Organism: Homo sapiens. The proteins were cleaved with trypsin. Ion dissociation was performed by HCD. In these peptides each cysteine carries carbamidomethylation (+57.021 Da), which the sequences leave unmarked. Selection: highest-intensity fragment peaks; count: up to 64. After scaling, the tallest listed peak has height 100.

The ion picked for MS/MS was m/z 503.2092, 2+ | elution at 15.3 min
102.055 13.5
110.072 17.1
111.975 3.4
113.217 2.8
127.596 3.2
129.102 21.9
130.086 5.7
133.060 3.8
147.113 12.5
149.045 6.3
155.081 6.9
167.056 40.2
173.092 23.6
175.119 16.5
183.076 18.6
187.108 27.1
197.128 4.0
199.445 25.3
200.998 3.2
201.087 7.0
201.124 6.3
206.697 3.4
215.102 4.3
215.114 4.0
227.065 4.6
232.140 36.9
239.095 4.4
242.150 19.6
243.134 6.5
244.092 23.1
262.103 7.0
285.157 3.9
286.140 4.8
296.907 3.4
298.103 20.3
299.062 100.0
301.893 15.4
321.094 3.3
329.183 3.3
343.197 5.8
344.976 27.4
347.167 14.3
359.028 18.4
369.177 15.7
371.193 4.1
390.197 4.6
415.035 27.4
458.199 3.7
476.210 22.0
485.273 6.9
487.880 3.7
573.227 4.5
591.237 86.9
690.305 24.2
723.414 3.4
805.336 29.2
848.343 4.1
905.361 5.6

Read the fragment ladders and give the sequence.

Since the precursor at m/z 503.2092 has charge 2+, its neutral mass is 1004.404 Da.

Reading the y ions from the C-terminus, with water plus a proton (19.018) as the start:
y1 175.119: +156.101 = R
y2 232.140: +57.021 = G
y3 347.167: +115.027 = D
y4 476.210: +129.043 = a gap consistent with E
y5 591.237: +115.027 = D
y6 690.305: +99.068 = V
y7 805.336: +115.031 = D
Delta (MH+ - last y): 200.08 = possibly A + E (order not shown)

So far the sequence reads (200.08 Da)DVD(129.043 Da)DGR, with masses in place of the unread parts.

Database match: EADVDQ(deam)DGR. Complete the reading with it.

200.08 Da is EA, whose residues add up to 200.080.
129.043 Da is Q(deam), whose residues add up to 129.043.
Its calculated mass is 1004.405 Da, and the precursor gives 1004.404.

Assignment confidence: 0.99
Peak identities: 102.055 = a1, 173.092 = a2, 175.119 = y1, 183.076 = b2-H2O, 201.087 = b2, 215.114 = y2-NH3, 232.140 = y2, 286.140 = internal-ADV, 298.103 = b3-H2O, 347.167 = y3, 458.199 = y4-H2O, 476.210 = y4, 573.227 = y5-H2O, 591.237 = y5, 690.305 = y6, 805.336 = y7